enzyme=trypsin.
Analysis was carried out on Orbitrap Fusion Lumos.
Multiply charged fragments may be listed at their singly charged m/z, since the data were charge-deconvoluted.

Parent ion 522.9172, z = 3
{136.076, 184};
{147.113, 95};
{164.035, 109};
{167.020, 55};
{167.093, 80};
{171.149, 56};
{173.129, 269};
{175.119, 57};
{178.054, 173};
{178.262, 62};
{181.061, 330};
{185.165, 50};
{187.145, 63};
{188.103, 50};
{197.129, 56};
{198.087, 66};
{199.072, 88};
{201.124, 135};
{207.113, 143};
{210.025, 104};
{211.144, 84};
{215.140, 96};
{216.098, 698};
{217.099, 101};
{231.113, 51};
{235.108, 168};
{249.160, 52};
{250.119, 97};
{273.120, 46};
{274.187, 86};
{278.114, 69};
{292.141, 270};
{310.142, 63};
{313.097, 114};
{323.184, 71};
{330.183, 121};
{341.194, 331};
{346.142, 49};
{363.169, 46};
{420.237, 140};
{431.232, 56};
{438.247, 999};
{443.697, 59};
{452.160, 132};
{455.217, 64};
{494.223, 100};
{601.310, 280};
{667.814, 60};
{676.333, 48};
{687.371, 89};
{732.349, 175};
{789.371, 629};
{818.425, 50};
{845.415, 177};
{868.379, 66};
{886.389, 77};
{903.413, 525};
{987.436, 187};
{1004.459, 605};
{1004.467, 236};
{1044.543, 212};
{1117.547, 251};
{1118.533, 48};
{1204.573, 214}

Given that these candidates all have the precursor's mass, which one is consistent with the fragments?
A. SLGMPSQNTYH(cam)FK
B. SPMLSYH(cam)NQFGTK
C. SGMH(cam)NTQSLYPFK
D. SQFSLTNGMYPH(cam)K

The answer is D. Tally of matched b and y ions: 2 for A, 3 for B, 1 for C and 13 for D.

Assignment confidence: good
Matched peaks: {"147.113": "y1", "341.194": "y2", "438.247": "y3", "601.310": "y4", "732.349": "y5", "789.371": "y6", "903.413": "y7", "1004.459": "y8", "1117.547": "y9", "1204.573": "y10", "676.333": "y11(2+)", "216.098": "b2", "363.169": "b3", "323.184": "y2-H2O", "420.237": "y3-H2O", "886.389": "y7-NH3", "443.697": "y7-NH3(2+)", "987.436": "y8-NH3", "494.223": "y8-NH3(2+)", "667.814": "y11-NH3(2+)", "198.087": "b2-H2O", "199.072": "b2-NH3", "346.142": "b3-NH3", "188.103": "a2", "173.129": "int(SL-CO)", "187.145": "int(LT-CO)", "197.129": "int(LT-H2O)", "201.124": "int(SL)", "207.113": "int(FS-CO)", "215.140": "int(LT)", "217.099": "int(FS-H2O)", "235.108": "int(FS)", "273.120": "int(TNG)", "292.141": "int(PH(cam))", "136.076": "imm Y"}